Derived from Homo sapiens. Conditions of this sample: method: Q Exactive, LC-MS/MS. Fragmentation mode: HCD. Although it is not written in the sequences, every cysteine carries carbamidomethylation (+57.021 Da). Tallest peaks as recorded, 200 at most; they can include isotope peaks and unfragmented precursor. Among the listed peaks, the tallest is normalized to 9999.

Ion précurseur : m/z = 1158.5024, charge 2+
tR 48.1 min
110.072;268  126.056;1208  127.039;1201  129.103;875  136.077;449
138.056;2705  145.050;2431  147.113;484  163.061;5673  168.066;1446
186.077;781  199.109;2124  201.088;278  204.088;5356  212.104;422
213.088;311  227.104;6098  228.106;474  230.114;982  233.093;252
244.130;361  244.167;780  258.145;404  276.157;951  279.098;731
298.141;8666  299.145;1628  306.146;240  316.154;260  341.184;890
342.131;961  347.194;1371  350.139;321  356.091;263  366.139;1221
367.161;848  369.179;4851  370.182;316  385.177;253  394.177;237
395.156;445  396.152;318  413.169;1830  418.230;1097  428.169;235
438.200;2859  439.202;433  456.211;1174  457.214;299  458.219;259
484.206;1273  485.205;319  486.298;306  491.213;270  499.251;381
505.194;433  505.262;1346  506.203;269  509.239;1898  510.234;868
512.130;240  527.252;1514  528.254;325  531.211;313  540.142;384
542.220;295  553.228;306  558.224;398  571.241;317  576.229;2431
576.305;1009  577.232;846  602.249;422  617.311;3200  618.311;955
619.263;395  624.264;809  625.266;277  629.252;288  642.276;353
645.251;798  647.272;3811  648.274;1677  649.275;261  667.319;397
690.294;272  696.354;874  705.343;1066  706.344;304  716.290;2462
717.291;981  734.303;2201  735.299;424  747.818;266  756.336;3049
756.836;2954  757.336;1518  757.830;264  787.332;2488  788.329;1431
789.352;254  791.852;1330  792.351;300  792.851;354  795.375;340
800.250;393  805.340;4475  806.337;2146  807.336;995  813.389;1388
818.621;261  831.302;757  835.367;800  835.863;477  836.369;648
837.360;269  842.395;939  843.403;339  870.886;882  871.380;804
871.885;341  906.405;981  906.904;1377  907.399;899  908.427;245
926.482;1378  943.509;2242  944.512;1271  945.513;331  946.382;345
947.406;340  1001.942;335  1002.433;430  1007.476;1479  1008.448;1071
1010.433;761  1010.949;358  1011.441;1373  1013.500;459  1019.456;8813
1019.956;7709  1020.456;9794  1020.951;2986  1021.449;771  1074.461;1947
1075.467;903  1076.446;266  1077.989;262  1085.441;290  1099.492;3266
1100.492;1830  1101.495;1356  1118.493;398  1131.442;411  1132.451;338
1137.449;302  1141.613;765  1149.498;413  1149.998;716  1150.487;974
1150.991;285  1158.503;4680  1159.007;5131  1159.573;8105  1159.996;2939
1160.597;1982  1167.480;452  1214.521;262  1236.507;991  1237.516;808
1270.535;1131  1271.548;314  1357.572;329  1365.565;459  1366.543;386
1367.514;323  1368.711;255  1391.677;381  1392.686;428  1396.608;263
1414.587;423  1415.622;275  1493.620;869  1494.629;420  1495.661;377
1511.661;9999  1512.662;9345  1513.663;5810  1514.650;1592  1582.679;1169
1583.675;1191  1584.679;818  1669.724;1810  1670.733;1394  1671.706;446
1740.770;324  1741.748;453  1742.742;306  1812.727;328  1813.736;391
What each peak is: imm(H) at 110.072 | y1-H2O at 129.103 | imm(Y) at 136.077 | y1 at 147.113 | int(PE-CO) at 199.109 | int(EA) at 201.088 | int(NP) at 212.104 | int(DP) at 213.088 | int(PE) at 227.104 | int(PE)+i at 228.106 | int(AAS) at 230.114 | y2-H2O at 258.145 | y2 at 276.157 | b2 at 279.098 | int(PEA) at 298.141 | int(PEA)+i at 299.145 | int(DPE) at 342.131 | y3 at 347.194 | int(PEAA) at 369.179 | int(PEAA)+i at 370.182 | int(DPEA) at 413.169 | y4 at 418.230 | int(PEAAS) at 456.211 | int(PEAAS)+i at 457.214 | b4 at 505.194 | y5 at 505.262 | int(PGSGNP) at 510.234 | b5-H2O at 558.224 | b5 at 576.229 | y6 at 576.305 | b5+i at 577.232 | b6-H2O at 629.252 | b6 at 647.272 | b6+i at 648.274 | b6+2i at 649.275 | y7 at 705.343 | y7+i at 706.344 | b7-H2O at 716.290 | b7-H2O+i at 717.291 | b7 at 734.303 | b7+i at 735.299 | y15-NH3²⁺ at 747.818 | y15²⁺ at 756.336 | y15²⁺+i at 756.836 | y15²⁺+2i at 757.336 | b8-H2O at 787.332 | b8-H2O+i at 788.329 | y16²⁺ at 791.852 | y16²⁺+i at 792.351 | y16²⁺+2i at 792.851 | b8 at 805.340 | b8+i at 806.337 | b8+2i at 807.336 | y17²⁺ at 835.367 | y17²⁺+i at 835.863 | y17²⁺+2i at 836.369 | y8 at 842.395 | y8+i at 843.403 | y18²⁺ at 870.886 | y18²⁺+i at 871.380 | y18²⁺+2i at 871.885 | y19²⁺ at 906.405 | y19²⁺+i at 906.904 | y19²⁺+2i at 907.399 | y21-H2O²⁺ at 1010.433 | y21-NH3²⁺ at 1010.949 | y21²⁺ at 1019.456 | y21²⁺+i at 1019.956 | y21²⁺+2i at 1020.456 | y21²⁺+3i at 1020.951 | b22-H2O²⁺ at 1076.446 | b22²⁺ at 1085.441 | y10 at 1099.492 | y10+i at 1100.492 | y10+2i at 1101.495 | prec-H2O²⁺ at 1149.498 | prec-NH3²⁺ at 1149.998 | prec²⁺ at 1158.503 | prec²⁺+i at 1159.007 | y12 at 1270.535 | y12+i at 1271.548 | y13 at 1357.572 | y14-H2O at 1396.608 | y14 at 1414.587 | y15 at 1511.661 | y15+i at 1512.662 | y15+2i at 1513.663 | y16 at 1582.679 | y16+i at 1583.675 | y16+2i at 1584.679 | y17 at 1669.724 | y17+i at 1670.733 | y18 at 1740.770
Interpretation: YDPEAASAPGSGNPCHEASAAQ(+0.98)K
Posterior probability: 99%
Mods: deamidation on Q22; Formula: C95H142N28O38S; Mass error: +6.1 ppm; Intensity explained: 64%; Backbone bonds with an ion: 18 of 22; Species: Homo sapiens; Observed mass: 2314.990 Da